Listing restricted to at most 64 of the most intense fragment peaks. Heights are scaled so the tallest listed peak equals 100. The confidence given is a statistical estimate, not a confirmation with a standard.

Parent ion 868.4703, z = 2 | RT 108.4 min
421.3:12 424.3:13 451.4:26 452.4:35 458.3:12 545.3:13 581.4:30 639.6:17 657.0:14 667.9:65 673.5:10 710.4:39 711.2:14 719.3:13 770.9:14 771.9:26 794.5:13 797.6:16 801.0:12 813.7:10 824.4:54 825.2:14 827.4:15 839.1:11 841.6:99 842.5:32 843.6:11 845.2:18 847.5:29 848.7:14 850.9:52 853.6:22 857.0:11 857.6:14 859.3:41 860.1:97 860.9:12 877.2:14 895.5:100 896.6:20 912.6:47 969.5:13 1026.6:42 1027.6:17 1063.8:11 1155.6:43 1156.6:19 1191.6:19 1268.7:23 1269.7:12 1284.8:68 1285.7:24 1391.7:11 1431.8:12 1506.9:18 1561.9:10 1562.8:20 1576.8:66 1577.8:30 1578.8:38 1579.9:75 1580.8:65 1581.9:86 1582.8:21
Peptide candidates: {"(tmtpro)-FEENAPAQSIGIR": 0.99}
Modifications: a TMTpro tag on the N-terminus
Formula: C70[13C]7H123N19[15N]2O24
Error: +2.0 ppm
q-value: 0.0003
Protein match: [F-actin]-monooxygenase MICAL3 (MICAL3, Q7RTP6)
Neutral mass: 1734.926 Da
Assignments:
mz,ion
458.3,y4
545.3,y5
673.5,y6
841.6,y8
421.3,y8++
912.6,y9
1026.6,y10
1155.6,y11
1284.8,y12
452.4,b1
581.4,b2
710.4,b3
824.4,b4
895.5,b5
1191.6,b8
1391.7,b10
1561.9,b12
1431.8,b11-NH3
424.3,a1
859.3,parent-H2O++
711.2,b3 iso1
825.2,b4 iso1
842.5,y8 iso1
896.6,b5 iso1
1027.6,y10 iso1
1156.6,y11 iso1
1285.7,y12 iso1

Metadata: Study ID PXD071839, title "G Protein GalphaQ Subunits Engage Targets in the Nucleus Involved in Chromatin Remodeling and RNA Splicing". Taxonomy: Homo sapiens. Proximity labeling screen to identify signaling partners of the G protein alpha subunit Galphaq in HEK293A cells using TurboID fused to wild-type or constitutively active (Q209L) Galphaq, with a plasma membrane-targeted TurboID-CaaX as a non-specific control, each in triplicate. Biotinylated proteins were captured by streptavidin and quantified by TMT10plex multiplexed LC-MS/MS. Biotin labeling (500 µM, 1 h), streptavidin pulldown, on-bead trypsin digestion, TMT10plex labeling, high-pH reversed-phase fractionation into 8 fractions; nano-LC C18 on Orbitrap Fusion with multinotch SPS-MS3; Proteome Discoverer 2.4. Recorded for this sample: strain: HEK293A; material: cells; extract: streptavidin pulldown of biotinylated proteins; multiplexed conditions: Galphaq(Q209L)-TurboID, Galphaq(wild type)-TurboID, TurboID-CaaX control. The protein sample was treated with trypsin for digestion. Fragmentation was carried out by CID, with Orbitrap Fusion as the instrument. Expect fragment mass errors of up to 0.5 m/z.